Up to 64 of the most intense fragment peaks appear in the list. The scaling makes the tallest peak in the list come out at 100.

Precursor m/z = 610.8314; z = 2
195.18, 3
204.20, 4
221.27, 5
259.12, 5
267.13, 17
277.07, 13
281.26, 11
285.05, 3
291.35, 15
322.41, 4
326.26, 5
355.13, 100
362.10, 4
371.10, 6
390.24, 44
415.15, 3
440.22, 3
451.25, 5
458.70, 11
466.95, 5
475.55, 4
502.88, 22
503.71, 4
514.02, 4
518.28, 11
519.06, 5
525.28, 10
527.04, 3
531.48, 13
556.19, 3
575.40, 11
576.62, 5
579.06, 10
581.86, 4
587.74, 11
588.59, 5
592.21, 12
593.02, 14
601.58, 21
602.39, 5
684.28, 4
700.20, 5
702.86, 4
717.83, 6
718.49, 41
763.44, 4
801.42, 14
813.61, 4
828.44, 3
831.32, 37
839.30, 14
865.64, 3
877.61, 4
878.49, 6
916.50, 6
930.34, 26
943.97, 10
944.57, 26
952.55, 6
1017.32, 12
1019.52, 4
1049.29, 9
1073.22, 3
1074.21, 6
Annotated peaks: {"204.20": "y2 +GK", "291.35": "y3 +S", "518.28": "y5 +QV", "718.49": "y7 +LS", "944.57": "y9 +LL", "277.07": "b2 +M(ox)E", "930.34": "b8", "1017.32": "b9 +S", "259.12": "b2-H2O", "362.10": "a3", "390.24": "y4 or b3", "831.32": "y8 or b7", "601.58": "precursor-H2O^2"}
Potential peptides: {"M(ox)ELLLSQVSGK": "almost certain"}
Chemical formula: C52H93N13O18S
Error: +0.0 ppm
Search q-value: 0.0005
Protein: Acidic ribosomal protein P2a-2 (Os01g0191100, A0A0P0UZY4)
Location: 39-49
Taxon: Oryza sativa
Precursor neutral mass: 1219.648 Da

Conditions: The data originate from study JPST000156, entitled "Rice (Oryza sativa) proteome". The sample was taken from Oryza sativa. Experimental condition: material: undifferentiated cultured cells; extract: tryptic digest; fraction: SCX fraction 2. The peptides result from digestion with trypsin. The spectra were recorded on LTQ Orbitrap. Fragment tolerance: 0.5 m/z.